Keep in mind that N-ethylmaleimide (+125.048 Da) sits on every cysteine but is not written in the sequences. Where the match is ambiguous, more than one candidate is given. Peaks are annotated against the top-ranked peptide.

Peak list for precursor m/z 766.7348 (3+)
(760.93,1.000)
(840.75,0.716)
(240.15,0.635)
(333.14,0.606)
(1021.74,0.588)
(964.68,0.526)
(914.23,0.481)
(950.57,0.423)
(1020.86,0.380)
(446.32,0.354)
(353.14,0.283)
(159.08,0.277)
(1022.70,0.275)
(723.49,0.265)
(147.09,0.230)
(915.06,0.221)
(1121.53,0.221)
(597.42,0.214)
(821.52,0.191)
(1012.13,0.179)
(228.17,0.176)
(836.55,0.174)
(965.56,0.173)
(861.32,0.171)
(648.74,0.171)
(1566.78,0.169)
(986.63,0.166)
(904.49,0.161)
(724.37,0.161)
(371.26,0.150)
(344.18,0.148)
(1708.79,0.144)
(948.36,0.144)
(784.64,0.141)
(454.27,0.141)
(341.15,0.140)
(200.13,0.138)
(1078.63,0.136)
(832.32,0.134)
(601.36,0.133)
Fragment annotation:
y1+	147.09
immonium W	159.08
b2-H2O+	240.15
y2+	333.14
b3-H2O+	353.14
b3+	371.26
y3+	446.32
b4-H2O+	454.27
y9++	597.42
b5-H2O+	601.36
b12-H2O++	723.49
precursor-H2O+++	760.93
y13++	840.75
b7+ or b14-H2O++	861.32
y14++	914.23
y7+	950.57
y15++	964.68
y16-H2O++	1012.13
y16++	1020.86
y8+	1078.63
y12+	1566.78
Proposed sequence: EKLTFLEEDDKDLYILWK [99%]
Formula: C108H164N22O33; Bonds covered: 11 of 17; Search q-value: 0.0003; From protein: Dipeptidyl peptidase 3 (DPP3, Q9NY33); Species: Homo sapiens; Neutral mass: 2297.183 Da

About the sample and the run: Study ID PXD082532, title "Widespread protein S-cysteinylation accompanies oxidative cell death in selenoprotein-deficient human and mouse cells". The study covers Homo sapiens and Mus musculus. Proteins were digested with trypsin. Instrument used: Orbitrap Fusion Lumos. Fragmentation used: HCD. Low-resolution MS/MS; allow 0.5 m/z on fragment masses.